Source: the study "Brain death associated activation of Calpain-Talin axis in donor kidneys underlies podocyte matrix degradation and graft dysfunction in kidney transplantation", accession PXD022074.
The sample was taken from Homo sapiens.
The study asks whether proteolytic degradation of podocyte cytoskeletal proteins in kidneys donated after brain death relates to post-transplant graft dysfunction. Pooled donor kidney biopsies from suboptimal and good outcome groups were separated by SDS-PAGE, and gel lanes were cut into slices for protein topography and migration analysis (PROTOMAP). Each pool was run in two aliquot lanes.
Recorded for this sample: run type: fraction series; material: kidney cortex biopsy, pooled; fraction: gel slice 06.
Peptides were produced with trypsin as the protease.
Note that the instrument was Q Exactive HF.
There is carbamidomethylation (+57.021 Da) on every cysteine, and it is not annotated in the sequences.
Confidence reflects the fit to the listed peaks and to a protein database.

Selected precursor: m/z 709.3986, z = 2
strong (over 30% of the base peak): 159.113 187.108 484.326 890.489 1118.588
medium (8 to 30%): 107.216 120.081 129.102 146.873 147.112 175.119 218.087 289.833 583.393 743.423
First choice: SVLDLFCVPVLR
How sure: 99%
PTMs: only the fixed ones; Chemical formula: C65H108N16O17S; Error: +1.9 ppm; Matched intensity: 69%; Bonds covered: 6 of 11; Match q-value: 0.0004; Protein match: Solute carrier family 22 member 11 (SLC22A11, Q9NSA0); Taxon: Homo sapiens; Observed mass: 1416.783 Da
Annotation: 120.081 Imm-F | 159.113 a2 | 175.119 y1 | 187.108 b2 | 484.326 y4 | 583.393 y5 | 743.423 y6 | 890.489 y7